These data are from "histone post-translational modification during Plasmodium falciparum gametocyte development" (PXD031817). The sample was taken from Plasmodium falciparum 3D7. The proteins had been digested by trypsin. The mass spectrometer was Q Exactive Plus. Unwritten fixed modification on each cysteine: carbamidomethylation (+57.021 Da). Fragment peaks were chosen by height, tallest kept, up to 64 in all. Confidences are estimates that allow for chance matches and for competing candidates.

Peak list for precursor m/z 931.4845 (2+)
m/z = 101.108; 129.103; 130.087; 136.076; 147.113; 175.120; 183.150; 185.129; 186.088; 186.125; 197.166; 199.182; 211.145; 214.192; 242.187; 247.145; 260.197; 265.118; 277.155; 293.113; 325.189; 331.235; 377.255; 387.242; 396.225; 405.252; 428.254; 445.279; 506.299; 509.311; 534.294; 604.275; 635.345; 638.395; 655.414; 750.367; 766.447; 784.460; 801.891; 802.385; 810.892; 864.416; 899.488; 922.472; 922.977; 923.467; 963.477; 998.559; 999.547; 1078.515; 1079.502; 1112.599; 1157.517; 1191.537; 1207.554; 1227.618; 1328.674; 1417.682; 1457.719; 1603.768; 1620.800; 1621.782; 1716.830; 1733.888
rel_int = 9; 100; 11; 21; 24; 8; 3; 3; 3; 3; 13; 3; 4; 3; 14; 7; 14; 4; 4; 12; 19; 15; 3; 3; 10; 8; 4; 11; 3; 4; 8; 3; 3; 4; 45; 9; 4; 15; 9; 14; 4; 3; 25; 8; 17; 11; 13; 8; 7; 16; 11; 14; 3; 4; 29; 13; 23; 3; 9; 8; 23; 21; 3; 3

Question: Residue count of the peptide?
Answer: 16 residues in total.

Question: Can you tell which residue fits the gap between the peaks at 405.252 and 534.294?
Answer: A difference of 129.042 is observed; it matches glutamate (E), residue mass 129.043.

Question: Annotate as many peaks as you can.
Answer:
y1 +K: 147.113
y2 +I: 260.197
y3 +A: 331.235
y4 +N: 445.279
y6 +PL: 655.414
y7 +E: 784.460
y8 +D: 899.488
y9 +V: 998.559
y10 +N: 1112.599
y11 +D: 1227.618
y12 +T: 1328.674
y13 +E: 1457.719
y14 +Y: 1620.800
y14^2+: 810.892
y15 +I: 1733.888
b2 +KI: 242.187
b3 +Y: 405.252
b4 +E: 534.294
b5 +T: 635.345
b6 +D: 750.367
b7 +N: 864.416
b8 +V: 963.477
b9 +D: 1078.515
b10 +E: 1207.554
b10^2+: 604.275
b12 +PL: 1417.682
b14^2+ +NA: 801.891
y1-H2O: 129.103
y1-NH3: 130.087
y4-NH3: 428.254
y6-NH3: 638.395
y7-H2O: 766.447
y14-NH3: 1603.768
y14-NH3^2+: 802.385
y15-NH3: 1716.830
b3-H2O: 387.242
a1: 101.108
a2: 214.192
a3: 377.255
a4: 506.299
precursor-H2O^2+: 922.472
precursor-NH3^2+: 922.977
internal-PL-CO: 183.150
internal-AI: 185.129
internal-NA: 186.088
internal-PL: 211.145
internal-YE-CO: 265.118
internal-IY: 277.155
internal-YE: 293.113
internal-PLN: 325.189
internal-PLNA: 396.225
internal-PLNAI: 509.311
imm Y: 136.076

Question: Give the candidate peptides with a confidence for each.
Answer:
* KIYETDNVDEPLNAIK: 0.99

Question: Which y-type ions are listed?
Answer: y1, y2, y3, y4, y6, y7, y8, y9, y10, y11, y12, y13, y14 and y15.

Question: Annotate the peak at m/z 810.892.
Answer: The annotation at m/z 810.892 is y14^2+, which stands for the last 14 residues (YETDNVDEPLNAIK), charge 2+.

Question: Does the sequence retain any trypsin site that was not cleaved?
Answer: 1 skipped, after K1.